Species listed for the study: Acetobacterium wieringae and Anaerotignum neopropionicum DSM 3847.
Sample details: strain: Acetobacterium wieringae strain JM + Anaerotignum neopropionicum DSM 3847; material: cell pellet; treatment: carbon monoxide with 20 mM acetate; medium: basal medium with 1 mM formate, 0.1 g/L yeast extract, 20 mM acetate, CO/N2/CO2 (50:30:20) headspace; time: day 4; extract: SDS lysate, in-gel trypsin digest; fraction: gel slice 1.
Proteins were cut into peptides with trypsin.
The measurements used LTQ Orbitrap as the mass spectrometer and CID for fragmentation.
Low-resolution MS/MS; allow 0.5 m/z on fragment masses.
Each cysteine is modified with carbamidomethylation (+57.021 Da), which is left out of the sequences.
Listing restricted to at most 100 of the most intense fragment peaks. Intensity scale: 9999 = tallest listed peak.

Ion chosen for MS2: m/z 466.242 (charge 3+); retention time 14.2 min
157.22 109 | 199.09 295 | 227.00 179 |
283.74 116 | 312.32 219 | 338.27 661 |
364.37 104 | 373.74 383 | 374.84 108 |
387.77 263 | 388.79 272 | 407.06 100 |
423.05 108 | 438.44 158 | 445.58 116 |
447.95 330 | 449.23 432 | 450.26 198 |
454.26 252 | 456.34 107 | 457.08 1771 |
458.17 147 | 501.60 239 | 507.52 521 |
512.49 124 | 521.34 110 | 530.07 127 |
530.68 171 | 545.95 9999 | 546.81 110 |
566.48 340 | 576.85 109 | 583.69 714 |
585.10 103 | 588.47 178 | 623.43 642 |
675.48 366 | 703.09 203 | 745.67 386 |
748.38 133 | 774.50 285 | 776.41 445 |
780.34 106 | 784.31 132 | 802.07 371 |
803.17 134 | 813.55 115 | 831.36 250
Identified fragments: 566.48 -> y4, 623.43 -> y5, 312.32 -> y5++, 675.48 -> b7, 774.50 -> b8, 387.77 -> b8++, 831.36 -> b9, 449.23 -> y3-H2O, 457.08 -> b10-H2O++
Suggested sequence: KTAATSDVGVEYR
ID confidence: 55%